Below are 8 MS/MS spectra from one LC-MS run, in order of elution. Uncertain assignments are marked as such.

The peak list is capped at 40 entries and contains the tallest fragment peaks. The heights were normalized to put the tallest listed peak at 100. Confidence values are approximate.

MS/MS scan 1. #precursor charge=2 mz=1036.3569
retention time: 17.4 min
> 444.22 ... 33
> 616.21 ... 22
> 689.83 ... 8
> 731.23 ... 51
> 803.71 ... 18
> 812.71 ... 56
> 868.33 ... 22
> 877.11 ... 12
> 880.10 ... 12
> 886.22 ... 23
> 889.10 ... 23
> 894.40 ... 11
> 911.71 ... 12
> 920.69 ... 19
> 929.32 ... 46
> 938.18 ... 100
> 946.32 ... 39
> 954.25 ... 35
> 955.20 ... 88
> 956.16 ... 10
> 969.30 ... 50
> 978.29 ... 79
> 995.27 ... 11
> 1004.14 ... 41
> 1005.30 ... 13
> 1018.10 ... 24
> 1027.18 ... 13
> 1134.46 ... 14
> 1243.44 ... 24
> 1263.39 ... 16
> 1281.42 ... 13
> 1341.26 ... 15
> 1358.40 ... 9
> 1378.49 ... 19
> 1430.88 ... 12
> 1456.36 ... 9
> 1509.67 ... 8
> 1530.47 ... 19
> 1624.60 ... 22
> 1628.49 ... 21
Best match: (+229.16)-VN(+0.98)GDDHHEEDMDM(+15.99)S(+79.97)D
Confidence: 90%
Explained intensity: 51%
Matched peaks: 938.18 y(7) | 1341.26 y(10) +HHE | 1456.36 y(11) +D | 1628.49 y(13) +GD | 444.22 b(2) +(+229.16)-VN(+0.98) | 616.21 b(4) +GD | 731.23 b(5) +D | 868.33 b(6) +H | 1134.46 b(8) +HE | 1263.39 b(9) +E | 1378.49 b(10) +D | 689.83 b(10)++ | 1509.67 b(11) +M | 1624.60 b(12) +D | 812.71 b(12)++ | 969.30 y(8)-H3PO4 | 1243.44 y(10)-H3PO4 | 1358.40 y(11)-H3PO4 | 1530.47 y(13)-H3PO4 | 920.69 b(14)-H3PO4++ | 1027.18 prec-H2O++

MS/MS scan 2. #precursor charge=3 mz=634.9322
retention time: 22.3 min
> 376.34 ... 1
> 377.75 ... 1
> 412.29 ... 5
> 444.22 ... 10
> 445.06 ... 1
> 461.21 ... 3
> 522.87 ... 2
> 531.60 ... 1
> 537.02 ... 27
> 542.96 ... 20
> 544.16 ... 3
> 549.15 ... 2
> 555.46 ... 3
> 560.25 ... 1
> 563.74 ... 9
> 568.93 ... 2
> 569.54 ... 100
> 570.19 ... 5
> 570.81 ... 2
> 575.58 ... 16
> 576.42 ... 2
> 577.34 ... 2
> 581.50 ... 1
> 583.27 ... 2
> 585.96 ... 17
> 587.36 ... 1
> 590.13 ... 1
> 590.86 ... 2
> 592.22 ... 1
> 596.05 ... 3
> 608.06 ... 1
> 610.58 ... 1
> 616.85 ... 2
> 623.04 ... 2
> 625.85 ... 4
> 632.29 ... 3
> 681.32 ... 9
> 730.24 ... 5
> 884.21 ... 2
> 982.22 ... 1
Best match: (+229.16)-VDGPRS(+79.97)PS(+79.97)YGRS(+79.97)R
Confidence: 65%
Competing matches: (+229.16)-VDGPRS(+79.97)PS(+79.97)Y(+79.97)GRSR, probability 5%; something unlisted, probability 30%
Matched peaks (best match): 555.46 y(4) | 575.58 y(8)++ | 730.24 y(11)++ +GPR | 444.22 b(2) +(+229.16)-VD | 681.32 y(11)-H3PO4++ | 412.29 b(6)-H3PO4++ | 625.85 b(9)-H3PO4++ | 445.06 b(2) 13C

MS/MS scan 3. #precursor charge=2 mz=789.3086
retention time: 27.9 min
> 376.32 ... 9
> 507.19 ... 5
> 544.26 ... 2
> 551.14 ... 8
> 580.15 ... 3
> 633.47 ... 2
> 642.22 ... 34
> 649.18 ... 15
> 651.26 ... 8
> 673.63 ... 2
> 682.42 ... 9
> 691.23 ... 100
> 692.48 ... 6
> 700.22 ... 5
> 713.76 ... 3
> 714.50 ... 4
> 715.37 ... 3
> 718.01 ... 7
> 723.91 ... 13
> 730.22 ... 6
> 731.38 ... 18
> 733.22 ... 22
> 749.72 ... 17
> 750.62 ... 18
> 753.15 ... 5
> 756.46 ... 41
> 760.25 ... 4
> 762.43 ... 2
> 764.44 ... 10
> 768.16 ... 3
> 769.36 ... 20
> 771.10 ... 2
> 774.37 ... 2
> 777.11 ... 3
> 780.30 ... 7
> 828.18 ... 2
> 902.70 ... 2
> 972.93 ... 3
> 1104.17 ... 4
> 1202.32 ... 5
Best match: (+229.16)-S(+79.97)NS(+79.97)S(+79.97)PEMK(+229.16)
Confidence: 85%
Competing matches: something unlisted, probability 15%
Explained intensity: 13%; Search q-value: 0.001
Matched peaks: 376.32 y(1) +K(+229.16) | 507.19 y(2) +M | 733.22 y(4) +PE | 1202.32 b(7) | 580.15 b(3)-H3PO4 | 828.18 b(4)-NH3 | 1104.17 b(7)-H3PO4 | 780.30 prec-H2O++

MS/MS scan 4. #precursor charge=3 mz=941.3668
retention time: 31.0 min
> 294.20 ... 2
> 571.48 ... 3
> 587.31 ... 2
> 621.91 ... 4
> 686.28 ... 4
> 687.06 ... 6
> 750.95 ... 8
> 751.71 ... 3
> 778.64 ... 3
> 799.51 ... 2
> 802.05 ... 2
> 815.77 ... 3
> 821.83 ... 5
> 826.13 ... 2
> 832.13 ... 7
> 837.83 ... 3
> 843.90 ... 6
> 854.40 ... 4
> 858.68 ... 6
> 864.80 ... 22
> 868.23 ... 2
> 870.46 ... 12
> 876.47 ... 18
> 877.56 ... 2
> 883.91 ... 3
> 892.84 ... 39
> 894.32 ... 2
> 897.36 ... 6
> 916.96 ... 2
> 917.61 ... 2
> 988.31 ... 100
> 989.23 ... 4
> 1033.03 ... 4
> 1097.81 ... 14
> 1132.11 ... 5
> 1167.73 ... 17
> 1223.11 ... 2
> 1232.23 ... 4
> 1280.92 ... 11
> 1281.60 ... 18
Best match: unidentified

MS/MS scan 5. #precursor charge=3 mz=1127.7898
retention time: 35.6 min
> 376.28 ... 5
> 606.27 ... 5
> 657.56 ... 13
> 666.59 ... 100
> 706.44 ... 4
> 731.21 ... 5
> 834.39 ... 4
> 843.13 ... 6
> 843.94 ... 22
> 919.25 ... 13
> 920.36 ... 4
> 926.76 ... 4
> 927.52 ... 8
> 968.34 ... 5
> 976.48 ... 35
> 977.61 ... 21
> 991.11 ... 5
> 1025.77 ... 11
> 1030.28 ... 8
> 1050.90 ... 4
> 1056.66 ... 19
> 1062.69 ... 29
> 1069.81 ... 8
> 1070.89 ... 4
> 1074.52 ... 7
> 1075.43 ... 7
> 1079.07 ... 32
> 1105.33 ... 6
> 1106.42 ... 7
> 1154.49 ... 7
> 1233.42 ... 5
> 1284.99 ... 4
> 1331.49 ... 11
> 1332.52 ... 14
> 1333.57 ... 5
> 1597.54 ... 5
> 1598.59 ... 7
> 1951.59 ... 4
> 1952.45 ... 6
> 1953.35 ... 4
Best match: (+229.16)-GETETDQNES(+79.97)QS(+79.97)PQEPEEGPSEDDK(+229.16) with an M+1 precursor
Confidence: 50%
Competing matches: (+229.16)-GETET(+79.97)DQNESQS(+79.97)PQEPEEGPSEDDK(+229.16) with an M+1 precursor, probability 10%; (+229.16)-GET(+79.97)ETDQNESQS(+79.97)PQEPEEGPSEDDK(+229.16) with an M+1 precursor, probability 10%; something unlisted, probability 30%
Matched peaks (best match): 376.28 y(1) +K(+229.16) | 606.27 y(3) +DD | 919.25 y(6) +PSE | 976.48 y(7) +G | 1105.33 y(8) +E | 1331.49 y(10) +PE | 666.59 y(10)++ | 843.13 y(13)++ +PQE | 926.76 y(14)++ +S(+79.97) | 991.11 y(15)++ +Q | 1074.52 y(16)++ +S(+79.97) | 1233.42 b(9) | 1597.54 b(12)-H3PO4 | 1951.59 b(15)-H3PO4 | 1025.77 b(15)++ or y(16)-H3PO4++ | 920.36 y(6) 13C | 977.61 y(7) 13C | 1952.45 b(15)-H3PO4 13C

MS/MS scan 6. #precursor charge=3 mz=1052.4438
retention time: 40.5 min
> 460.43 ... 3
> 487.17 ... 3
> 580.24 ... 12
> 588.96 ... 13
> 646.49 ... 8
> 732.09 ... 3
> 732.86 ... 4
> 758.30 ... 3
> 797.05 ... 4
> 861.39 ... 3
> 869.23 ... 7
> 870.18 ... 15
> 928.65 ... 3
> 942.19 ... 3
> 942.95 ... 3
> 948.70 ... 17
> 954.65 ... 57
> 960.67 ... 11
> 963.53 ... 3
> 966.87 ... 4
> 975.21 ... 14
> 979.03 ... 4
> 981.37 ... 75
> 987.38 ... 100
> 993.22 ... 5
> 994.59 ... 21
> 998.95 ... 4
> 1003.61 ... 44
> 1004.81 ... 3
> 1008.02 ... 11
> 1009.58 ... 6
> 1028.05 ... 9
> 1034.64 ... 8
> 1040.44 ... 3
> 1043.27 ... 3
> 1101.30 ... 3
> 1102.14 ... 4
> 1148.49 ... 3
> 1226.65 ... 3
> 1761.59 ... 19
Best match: (+229.16)-TGVTS(+79.97)TS(+79.97)DS(+79.97)EEEGDDQEGEK(+229.16)K(+229.16)
Confidence: 35%
Competing matches: (+229.16)-TGVT(+79.97)STS(+79.97)DS(+79.97)EEEGDDQEGEK(+229.16)K(+229.16), probability 20%; (+229.16)-TGVTST(+79.97)S(+79.97)DS(+79.97)EEEGDDQEGEK(+229.16)K(+229.16), probability 15%; (+229.16)-TGVT(+79.97)S(+79.97)TSDS(+79.97)EEEGDDQEGEK(+229.16)K(+229.16), probability 5%; something unlisted, probability 25%
Matched peaks (best match): 460.43 y(4)++ | 588.96 y(6)++ +QE | 646.49 y(7)++ +D | 797.05 y(10)++ +EGD | 861.39 y(11)++ +E | 1009.58 y(13)++ +S(+79.97)E | 487.17 b(3) +(+229.16)-TGV | 960.67 y(13)-H3PO4++ | 758.30 b(6)-H3PO4 | 1040.44 b(8)-H3PO4 | 981.37 b(15)-H2O++

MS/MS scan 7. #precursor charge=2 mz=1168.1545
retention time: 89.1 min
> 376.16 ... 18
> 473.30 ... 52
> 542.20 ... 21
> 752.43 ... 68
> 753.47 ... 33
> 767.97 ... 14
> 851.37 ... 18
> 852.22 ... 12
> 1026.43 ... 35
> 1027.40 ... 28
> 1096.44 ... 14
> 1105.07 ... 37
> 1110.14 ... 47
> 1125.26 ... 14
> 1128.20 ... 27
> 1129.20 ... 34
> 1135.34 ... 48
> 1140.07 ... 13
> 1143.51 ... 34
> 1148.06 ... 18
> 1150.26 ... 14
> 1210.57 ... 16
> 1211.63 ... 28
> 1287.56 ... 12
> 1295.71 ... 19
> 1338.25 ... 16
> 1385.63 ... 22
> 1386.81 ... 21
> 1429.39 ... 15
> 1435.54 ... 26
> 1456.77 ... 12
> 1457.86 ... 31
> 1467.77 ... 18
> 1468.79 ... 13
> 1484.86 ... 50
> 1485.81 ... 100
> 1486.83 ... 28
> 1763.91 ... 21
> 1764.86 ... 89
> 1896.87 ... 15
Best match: (+229.16)-RSPQQTVPYVVPLS(+79.97)PK(+229.16) with an M+1 precursor
Confidence: 98%
Explained intensity: 47%; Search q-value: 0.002
Matched peaks: 376.16 y(1) +K(+229.16) | 1211.63 y(8) | 1764.86 y(13) | 1026.43 b(7) | 1385.63 b(10) +PYV | 1484.86 b(11) +V | 752.43 y(5)-H3PO4 | 851.37 y(6)-H3PO4 | 1210.57 y(9)-H3PO4 | 1467.77 b(11)-NH3 | 1456.77 a(11) | 473.30 y(2) or b(2) | 542.20 a(3) or y(3)-H3PO4 | 1763.91 y(14)-H3PO4 or b(14)-H3PO4 | 852.22 y(6)-H3PO4 13C | 1027.40 b(7) 13C | 1386.81 b(10) 13C | 1468.79 b(11)-NH3 13C

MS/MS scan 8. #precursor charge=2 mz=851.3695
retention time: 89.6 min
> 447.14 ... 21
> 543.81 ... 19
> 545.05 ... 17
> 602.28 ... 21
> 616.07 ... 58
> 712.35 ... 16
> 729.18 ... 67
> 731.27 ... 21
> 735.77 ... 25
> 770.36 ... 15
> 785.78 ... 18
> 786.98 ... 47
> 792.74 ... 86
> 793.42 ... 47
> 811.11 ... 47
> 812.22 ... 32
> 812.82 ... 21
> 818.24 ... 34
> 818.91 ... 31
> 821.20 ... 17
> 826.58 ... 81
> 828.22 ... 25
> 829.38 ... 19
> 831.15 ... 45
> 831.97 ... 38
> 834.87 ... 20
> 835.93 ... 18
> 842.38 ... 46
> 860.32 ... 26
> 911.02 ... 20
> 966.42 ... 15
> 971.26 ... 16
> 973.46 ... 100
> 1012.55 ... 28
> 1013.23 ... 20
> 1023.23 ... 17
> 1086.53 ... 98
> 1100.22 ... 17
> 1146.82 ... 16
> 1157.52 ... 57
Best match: (+229.16)-GDSIEEILADS(+79.97)ED
Confidence: 99%
Explained intensity: 38%; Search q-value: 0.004
Matched peaks: 545.05 y(4) | 616.07 y(5) +A | 729.18 y(6) +L | 971.26 y(8) +EI | 1100.22 y(9) +E | 602.28 b(4) | 731.27 b(5) +E | 860.32 b(6) +E | 973.46 b(7) +I | 1086.53 b(8) +L | 1157.52 b(9) +A | 447.14 y(4)-H3PO4

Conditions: The specimen is from Homo sapiens. Nuclear/cytosolic fractionation; LysC/trypsin digestion, TMT labelling and pooling, Fe-NTA phosphopeptide enrichment, high-pH reversed-phase fractionation (6 fractions); nanoLC on Accucore150 C18, Orbitrap Fusion Lumos, SPS-MS3 TMT. Sample details: strain: HEK293T; material: cells; extract: phosphopeptide enrichment (Fe-NTA); fraction: 1. Digestion: trypsin. The mass spectrometer used was Orbitrap Fusion Lumos, with CID as the fragmentation method. Low-resolution MS/MS; allow 0.5 m/z on fragment masses.